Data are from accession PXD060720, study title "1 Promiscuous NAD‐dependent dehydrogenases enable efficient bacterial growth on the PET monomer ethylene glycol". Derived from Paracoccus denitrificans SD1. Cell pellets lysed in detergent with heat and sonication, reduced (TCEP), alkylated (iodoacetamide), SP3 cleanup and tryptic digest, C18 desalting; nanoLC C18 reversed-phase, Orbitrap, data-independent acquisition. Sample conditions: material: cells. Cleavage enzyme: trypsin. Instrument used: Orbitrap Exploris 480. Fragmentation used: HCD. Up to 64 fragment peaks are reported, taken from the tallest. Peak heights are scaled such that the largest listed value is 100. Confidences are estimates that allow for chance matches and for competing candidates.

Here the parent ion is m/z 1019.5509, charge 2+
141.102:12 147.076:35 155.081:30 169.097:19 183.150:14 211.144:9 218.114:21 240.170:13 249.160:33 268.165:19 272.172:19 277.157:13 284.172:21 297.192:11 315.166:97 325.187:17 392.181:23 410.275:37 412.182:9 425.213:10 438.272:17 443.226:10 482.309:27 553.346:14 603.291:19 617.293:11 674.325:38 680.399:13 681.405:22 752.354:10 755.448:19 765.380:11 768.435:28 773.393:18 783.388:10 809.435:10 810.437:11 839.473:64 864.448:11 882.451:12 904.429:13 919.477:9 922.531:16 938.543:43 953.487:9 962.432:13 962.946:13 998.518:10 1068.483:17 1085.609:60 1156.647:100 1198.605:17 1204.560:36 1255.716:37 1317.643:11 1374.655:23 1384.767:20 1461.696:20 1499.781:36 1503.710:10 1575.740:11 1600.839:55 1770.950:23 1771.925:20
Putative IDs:
- GPIGLTDEVAFVASGAAPIPR, probability 99%
Molecular formula: C92H148N24O28; Theoretical neutral mass: 2037.0895 Da; Precursor error: -1.1 ppm; Explained intensity: 61%; Bond coverage: 16 of 20; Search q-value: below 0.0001; From protein: FAS1-like dehydratase domain-containing protein (Pden_3229, A1B716); Protein positions: 226-246; Taxon: Paracoccus denitrificans; Order not shown by the fragments: G1-P2, G15-A16, P18-I19, P20-R21
Annotation:
141.102 12 internal AP-CO
147.076 35 ?
155.081 30 b_2
169.097 19 internal AP
183.150 14 internal PI-CO
211.144 9 internal PI
218.114 21 ?
240.170 13 a_3
249.160 33 ?
268.165 19 b_3
272.172 19 y_2
277.157 13 ?
284.172 21 ?
297.192 11 a_4
315.166 97 internal VASG
325.187 17 b_4
392.181 23 ?
410.275 37 a_5
412.182 9 ?
425.213 10 ?
438.272 17 b_5
443.226 10 ?
482.309 27 y_4
553.346 14 y_5
603.291 19 ?
617.293 11 ?
674.325 38 ?
680.399 13 ?
681.405 22 y_7
752.354 10 ?
755.448 19 ?
765.380 11 b_8-H2O
768.435 28 y_8
773.393 18 ?
783.388 10 b_8
809.435 10 ?
810.437 11 ?
839.473 64 y_9
864.448 11 b_9-H2O
882.451 12 b_9
904.429 13 ?
919.477 9 ?
922.531 16 ?
938.543 43 y_10
953.487 9 b_10
962.432 13 ?
962.946 13 ?
998.518 10 ?
1068.483 17 ?
1085.609 60 y_11
1156.647 100 y_12
1198.605 17 ?
1204.560 36 ?
1255.716 37 y_13
1317.643 11 ?
1374.655 23 ?
1384.767 20 y_14
1461.696 20 ?
1499.781 36 y_15
1503.710 10 ?
1575.740 11 ?
1600.839 55 y_16
1770.950 23 y_18
1771.925 20 ?